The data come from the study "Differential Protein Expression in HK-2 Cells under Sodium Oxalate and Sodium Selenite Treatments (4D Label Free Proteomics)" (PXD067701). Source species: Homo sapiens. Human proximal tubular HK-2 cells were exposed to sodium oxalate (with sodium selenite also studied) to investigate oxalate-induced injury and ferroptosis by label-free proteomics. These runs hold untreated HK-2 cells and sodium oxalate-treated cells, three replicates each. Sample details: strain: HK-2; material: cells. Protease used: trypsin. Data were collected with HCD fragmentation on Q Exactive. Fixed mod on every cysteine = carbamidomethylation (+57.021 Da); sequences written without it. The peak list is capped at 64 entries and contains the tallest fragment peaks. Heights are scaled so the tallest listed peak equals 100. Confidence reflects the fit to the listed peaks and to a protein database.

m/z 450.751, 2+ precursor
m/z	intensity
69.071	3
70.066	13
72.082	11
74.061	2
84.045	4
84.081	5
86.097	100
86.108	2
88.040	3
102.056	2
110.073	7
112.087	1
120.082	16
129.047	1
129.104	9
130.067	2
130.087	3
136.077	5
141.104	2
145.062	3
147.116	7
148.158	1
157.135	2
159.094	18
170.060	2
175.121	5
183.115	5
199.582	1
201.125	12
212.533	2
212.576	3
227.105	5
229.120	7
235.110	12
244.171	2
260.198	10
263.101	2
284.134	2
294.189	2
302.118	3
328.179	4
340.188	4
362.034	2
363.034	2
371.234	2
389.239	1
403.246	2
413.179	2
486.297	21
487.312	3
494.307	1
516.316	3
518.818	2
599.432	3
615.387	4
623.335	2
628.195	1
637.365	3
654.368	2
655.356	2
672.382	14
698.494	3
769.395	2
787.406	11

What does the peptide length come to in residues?
Residues: 7.

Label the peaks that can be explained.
{"86.097": "immonium L/I", "486.297": "y(4)", "159.094": "immonium W", "672.382": "y(5)", "70.066": "immonium P", "201.125": "a(2)", "787.406": "y(6)", "260.198": "y(2)", "129.104": "y(1)-H2O", "229.120": "b(2)", "147.116": "y(1)", "227.105": "int. PE", "84.081": "immonium K-NH3", "340.188": "int. PEL", "328.179": "y(5)-NH3^2+", "84.045": "immonium E-H2O", "130.087": "y(1)-NH3", "88.040": "immonium D", "302.118": "int. DW", "654.368": "y(5)-H2O", "655.356": "y(5)-NH3", "371.234": "y(3)-H2O", "769.395": "y(6)-H2O", "102.056": "immonium E", "389.239": "y(3)"}

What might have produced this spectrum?
IDWPELK - 99%

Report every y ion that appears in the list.
y1, y2, y3, y4, y5 and y6.

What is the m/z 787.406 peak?
The signal at m/z 787.406 corresponds to y(6), namely the last 6 residues (DWPELK), charge 1+.

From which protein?
Structural maintenance of chromosomes flexible hinge domain-containing protein 1 (SMCHD1, A6NHR9), residues 1260 to 1266.

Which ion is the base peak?
mz=86.097; ion=immonium L/I; description=the immonium ion of leucine or isoleucine